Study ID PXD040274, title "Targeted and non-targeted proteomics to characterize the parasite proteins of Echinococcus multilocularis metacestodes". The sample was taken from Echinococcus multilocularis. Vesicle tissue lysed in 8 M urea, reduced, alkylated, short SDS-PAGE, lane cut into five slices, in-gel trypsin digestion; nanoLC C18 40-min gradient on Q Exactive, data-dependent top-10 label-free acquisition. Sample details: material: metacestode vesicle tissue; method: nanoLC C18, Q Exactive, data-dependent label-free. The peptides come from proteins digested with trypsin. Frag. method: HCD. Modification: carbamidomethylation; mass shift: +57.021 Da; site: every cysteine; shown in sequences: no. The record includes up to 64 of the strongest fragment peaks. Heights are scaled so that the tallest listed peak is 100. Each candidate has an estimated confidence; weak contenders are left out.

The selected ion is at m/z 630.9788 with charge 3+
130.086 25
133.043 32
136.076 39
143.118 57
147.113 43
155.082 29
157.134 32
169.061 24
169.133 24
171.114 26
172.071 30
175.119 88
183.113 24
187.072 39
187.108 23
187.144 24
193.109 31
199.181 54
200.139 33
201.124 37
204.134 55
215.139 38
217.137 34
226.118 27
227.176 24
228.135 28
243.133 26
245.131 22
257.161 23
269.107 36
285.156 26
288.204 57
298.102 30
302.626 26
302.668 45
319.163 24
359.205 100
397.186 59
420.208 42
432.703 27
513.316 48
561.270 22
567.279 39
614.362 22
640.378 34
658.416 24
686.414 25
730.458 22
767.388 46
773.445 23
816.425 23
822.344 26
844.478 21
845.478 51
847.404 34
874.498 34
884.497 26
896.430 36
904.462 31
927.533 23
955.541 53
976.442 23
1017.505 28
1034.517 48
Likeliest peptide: HMDKPTATLESLFTDGK (almost certain)
Modifications: none
Formula: C82H131N21O28S
Theoretical neutral mass: 1889.9193 Da
Precursor error: -2.5 ppm
Share of listed intensity explained: 18%
From protein: Calnexin (EmuJ_000875100, A0A068YFY2)
Organism: Echinococcus multilocularis
Precursor neutral mass: 1889.915 Da
Order not shown by the fragments: H1-M2, D3-L9, S11-L12
Fragment assignments: 130.086 is y1-NH3; 147.113 is y1; 187.108 is y2-NH3; 204.134 is y2; 269.107 is b2; 319.163 is y3; 420.208 is y4; 432.703 is b8-H2O++; 567.279 is y5; 767.388 is y7; 896.430 is y8